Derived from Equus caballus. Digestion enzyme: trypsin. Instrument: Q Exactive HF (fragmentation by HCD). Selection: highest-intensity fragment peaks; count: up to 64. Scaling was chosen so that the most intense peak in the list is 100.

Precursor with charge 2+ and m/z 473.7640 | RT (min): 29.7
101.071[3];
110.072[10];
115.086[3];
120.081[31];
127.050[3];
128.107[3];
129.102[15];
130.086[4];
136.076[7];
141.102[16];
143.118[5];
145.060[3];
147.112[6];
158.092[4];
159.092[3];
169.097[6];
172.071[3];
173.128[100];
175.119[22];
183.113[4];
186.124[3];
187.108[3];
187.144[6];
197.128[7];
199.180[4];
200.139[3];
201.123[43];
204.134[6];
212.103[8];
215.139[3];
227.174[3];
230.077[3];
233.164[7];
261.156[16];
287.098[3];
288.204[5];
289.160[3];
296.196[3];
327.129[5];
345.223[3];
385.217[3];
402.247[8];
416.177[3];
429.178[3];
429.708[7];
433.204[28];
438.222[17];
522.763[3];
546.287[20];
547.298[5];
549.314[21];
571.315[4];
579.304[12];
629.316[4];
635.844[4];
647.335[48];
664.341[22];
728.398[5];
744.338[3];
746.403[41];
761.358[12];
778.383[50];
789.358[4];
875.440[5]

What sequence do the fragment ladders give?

Given a precursor m/z of 473.7640 and a charge of 2+, the neutral mass equals 945.513 Da.

For the y series, read from the C-terminus and start from water plus a proton (19.018):
y1 147.112: +128.094 = K
y2 204.134: +57.022 = G
y3 261.156: +57.022 = G
y4 433.204: +172.048 = D(+57.02)
y5 546.287: +113.083 = L/I
y6 647.335: +101.048 = T
y7 746.403: +99.068 = V
The last y ion falls 200.12 short of MH+, which corresponds to possibly L/I + S, or T + V

Putting the steps together: [200.12 Da]VTLD[Carbamidomethyl]GGK. This is not a full sequence. I and L are not distinguished.

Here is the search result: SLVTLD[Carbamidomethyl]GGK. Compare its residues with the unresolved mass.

SL weighs 200.116, for the gap of 200.12.
Its calculated mass is 945.513 Da, and the precursor gives 945.513.

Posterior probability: 0.90
Fragment ions: 173.128 (a2), 647.335 (y6), 201.123 (b2), 746.403 (y7), 433.204 (y4), 546.287 (y5), 261.156 (y3), 129.102 (y1-H2O), 197.128 (int TL-H2O), 147.112 (y1), 204.134 (y2), 187.144 (int TL-CO), 728.398 (y7-H2O), 183.113 (b2-H2O), 130.086 (y1-NH3), 230.077 (int D[Carbamidomethyl]G), 186.124 (y2-H2O), 187.108 (y2-NH3), 215.139 (int TL), 416.177 (y4-NH3), 287.098 (int D[Carbamidomethyl]GG)